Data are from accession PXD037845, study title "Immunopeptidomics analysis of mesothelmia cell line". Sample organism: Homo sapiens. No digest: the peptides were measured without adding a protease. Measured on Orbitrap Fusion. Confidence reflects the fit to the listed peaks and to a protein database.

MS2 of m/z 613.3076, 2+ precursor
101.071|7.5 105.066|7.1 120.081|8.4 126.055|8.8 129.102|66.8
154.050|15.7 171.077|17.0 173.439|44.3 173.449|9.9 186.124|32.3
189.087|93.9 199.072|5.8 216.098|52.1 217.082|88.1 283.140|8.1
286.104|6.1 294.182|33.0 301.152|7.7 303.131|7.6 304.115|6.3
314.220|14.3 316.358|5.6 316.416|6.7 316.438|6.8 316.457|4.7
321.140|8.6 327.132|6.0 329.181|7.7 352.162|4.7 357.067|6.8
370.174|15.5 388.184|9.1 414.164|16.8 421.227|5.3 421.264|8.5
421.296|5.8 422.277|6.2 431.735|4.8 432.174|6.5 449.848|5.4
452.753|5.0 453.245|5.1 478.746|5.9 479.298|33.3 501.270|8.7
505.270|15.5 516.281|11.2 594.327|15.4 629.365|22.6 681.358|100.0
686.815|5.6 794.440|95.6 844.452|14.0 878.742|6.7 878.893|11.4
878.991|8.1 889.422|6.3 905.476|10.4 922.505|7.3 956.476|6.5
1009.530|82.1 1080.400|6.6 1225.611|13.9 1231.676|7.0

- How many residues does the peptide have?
  Its length is 11 residues.

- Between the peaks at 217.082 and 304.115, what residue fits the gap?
  The two peaks differ by 87.033; this matches serine (S), residue mass 87.032.

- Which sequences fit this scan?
  SESQLSDGKKF, probability 99%

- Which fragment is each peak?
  [(294.182, "y2"), (422.277, "y3"), (479.298, "y4"), (594.327, "y5"), (681.358, "y6"), (794.440, "y7"), (922.505, "y8"), (1009.530, "y9"), (505.270, "y9++"), (217.082, "b2"), (304.115, "b3"), (432.174, "b4"), (905.476, "y8-NH3"), (452.753, "y8-H2O++"), (453.245, "y8-NH3++"), (199.072, "b2-H2O"), (286.104, "b3-H2O"), (414.164, "b4-H2O"), (189.087, "a2"), (1225.611, "precursor"), (186.124, "int GK"), (216.098, "int SQ"), (301.152, "int DGK"), (314.220, "int GKK"), (329.181, "int SQL"), (388.184, "int SDGK"), (101.071, "Q immonium"), (120.081, "F immonium")]

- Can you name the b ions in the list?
  b2, b3 and b4.

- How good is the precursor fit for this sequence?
  Calc. m/z 613.3066, error +1.6 ppm.